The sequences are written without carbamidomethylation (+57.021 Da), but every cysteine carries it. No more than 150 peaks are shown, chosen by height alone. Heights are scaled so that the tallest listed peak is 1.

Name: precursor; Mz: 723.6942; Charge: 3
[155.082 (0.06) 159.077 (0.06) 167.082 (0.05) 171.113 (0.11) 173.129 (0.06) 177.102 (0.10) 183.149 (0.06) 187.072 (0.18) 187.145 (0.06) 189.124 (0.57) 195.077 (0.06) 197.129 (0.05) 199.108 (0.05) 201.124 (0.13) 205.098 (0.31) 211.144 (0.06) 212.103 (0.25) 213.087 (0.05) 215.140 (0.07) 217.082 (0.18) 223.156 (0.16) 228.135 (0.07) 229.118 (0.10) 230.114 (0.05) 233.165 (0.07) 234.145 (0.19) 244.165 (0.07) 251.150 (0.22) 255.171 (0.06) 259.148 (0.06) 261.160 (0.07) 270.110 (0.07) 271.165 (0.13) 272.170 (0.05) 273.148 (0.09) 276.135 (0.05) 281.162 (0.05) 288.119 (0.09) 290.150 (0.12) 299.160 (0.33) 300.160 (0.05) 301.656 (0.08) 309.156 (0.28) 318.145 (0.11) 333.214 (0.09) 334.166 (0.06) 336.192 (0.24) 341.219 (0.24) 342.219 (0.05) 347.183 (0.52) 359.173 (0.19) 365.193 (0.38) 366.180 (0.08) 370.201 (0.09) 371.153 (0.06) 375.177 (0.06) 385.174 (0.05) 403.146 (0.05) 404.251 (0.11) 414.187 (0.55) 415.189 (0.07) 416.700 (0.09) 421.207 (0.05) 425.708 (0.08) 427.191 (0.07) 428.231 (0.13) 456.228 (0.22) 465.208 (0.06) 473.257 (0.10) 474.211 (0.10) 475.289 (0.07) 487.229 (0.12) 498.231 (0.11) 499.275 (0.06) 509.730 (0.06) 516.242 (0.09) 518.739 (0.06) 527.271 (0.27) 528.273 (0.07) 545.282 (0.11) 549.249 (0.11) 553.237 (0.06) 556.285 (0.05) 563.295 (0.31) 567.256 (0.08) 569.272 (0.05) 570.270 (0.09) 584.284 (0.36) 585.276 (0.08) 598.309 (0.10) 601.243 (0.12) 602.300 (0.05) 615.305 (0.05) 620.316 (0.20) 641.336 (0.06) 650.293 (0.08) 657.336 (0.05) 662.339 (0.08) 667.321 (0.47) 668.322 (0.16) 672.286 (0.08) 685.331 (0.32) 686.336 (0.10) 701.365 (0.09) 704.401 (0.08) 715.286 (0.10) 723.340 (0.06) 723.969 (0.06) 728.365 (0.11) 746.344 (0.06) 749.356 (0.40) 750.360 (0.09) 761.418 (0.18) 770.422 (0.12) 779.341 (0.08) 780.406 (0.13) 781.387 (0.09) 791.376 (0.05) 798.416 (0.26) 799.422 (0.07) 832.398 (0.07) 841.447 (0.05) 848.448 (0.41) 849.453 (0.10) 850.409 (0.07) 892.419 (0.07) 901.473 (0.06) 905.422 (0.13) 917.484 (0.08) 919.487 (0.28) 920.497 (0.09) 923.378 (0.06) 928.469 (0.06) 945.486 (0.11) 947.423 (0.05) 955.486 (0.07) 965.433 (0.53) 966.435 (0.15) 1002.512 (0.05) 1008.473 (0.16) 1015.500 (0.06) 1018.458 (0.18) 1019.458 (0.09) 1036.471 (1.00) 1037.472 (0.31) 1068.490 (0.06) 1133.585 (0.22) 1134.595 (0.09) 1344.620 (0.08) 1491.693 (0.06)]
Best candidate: HINPTGETDAPPNFQTLFGI - confident
Chemical formula: C98H145N25O31 | Theoretical neutral mass: 2168.0538 Da | Mass error: +3.2 ppm | Share of listed intensity explained: 44% | Cleavages seen: 12 of 19 | Stretches of unproven order: H1-I2, P4-T5, P11-N13, Q15-L17, G19-I20
Assignments: 1036.471 b10, 189.124 y2, 965.433 b9, 347.183 b3-H2O, 749.356 b7, 365.193 b3, 584.284 internal-PPNFQ, 685.331 internal-PPNFQT, 563.295 b5, 1037.472 b10 13C, 309.156 internal-PPN, 336.192 y3, 456.228 internal-PPNF, 251.150 b2, 620.316 b6, 359.173 internal-PNF, 1018.458 b10-H2O, 1008.473 a10, 223.156 a2, 966.435 b9 13C, 487.229 internal-PNFQ, 601.243 internal-PTGETD, 171.113 y2-H2O, 545.282 b5-H2O, 474.211 b9-H2O 2+, 686.336 internal-PPNFQT 13C, 416.700 b8-H2O 2+, 288.119 internal-TGE, 750.360 b7 13C, 273.148 b5-H2O 2+, 1019.458 b10-H2O 13C, 701.365 internal-PNFQTL, 425.708 b8 2+, 366.180 b7-H2O 2+, 1344.620 b13, 301.656 b6-H2O 2+, 270.110 internal-TGE-H2O, 832.398 b8-H2O, 850.409 b8, 1491.693 b14, 746.344 b14 2+, 518.739 b10 2+, 509.730 b10-H2O 2+, 403.146 internal-GETD, 602.300 b6-H2O, 385.174 internal-PTGE, 947.423 b9-H2O

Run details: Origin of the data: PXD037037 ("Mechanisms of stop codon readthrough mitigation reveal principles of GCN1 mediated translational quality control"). The study covers Caenorhabditis elegans and Homo sapiens. Cleavage enzyme: trypsin. The spectra come from Q Exactive HF, and fragmentation was by HCD.